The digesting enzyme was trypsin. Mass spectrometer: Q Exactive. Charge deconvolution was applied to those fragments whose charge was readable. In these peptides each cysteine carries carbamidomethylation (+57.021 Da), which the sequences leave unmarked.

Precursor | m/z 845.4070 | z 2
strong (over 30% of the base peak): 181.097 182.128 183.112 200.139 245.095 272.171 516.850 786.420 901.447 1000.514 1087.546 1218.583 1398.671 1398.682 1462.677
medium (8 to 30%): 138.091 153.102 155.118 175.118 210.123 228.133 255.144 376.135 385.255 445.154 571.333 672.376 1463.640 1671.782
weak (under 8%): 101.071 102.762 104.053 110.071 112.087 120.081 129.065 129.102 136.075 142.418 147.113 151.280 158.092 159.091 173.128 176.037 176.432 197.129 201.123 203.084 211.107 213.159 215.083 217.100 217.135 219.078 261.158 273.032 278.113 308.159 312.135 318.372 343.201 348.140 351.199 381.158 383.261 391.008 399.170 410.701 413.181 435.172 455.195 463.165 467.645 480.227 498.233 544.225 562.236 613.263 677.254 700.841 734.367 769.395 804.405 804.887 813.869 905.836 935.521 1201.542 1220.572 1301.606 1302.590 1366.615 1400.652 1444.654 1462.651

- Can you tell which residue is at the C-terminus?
  R = arginine.

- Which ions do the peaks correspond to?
  101.071 -> a1; 104.053 -> immonium M; 112.087 -> immonium R-NH3; 158.092 -> y1-NH3; 159.091 -> immonium W; 175.118 -> y1; 197.129 -> int VP; 200.139 -> a2; 210.123 -> b2-H2O; 211.107 -> b2-NH3; 217.100 -> int PM[+15.9949]-CO; 219.078 -> int MS; 228.133 -> b2; 245.095 -> int PM[+15.9949]; 255.144 -> y2-NH3; 272.171 -> y2; 308.159 -> b3-NH3; 376.135 -> int PM[+15.9949]M; 385.255 -> y3; 455.195 -> b4-NH3; 463.165 -> int PM[+15.9949]MS; 562.236 -> int PM[+15.9949]MSV; 571.333 -> y4; 672.376 -> y5; 769.395 -> y6-NH3; 786.420 -> y6; 901.447 -> y7; 1000.514 -> y8; 1087.546 -> y9; 1218.583 -> y10; 1398.671 -> y12-CH4SO; 1444.654 -> y12-H2O; 1462.677 -> y12

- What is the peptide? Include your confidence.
  QVPM[+15.9949]MSVDNTWLPR
Conf.: 0.99

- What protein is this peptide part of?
  Translation elongation factor EF-3 (DASC09_002270, A0AAV5QDZ7, Saccharomycopsis crataegensis), residues 831 to 844.

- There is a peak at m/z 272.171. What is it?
  Ion: y2. m/z: 272.171. Corresponds to the last 2 residues (PR), charge 1+.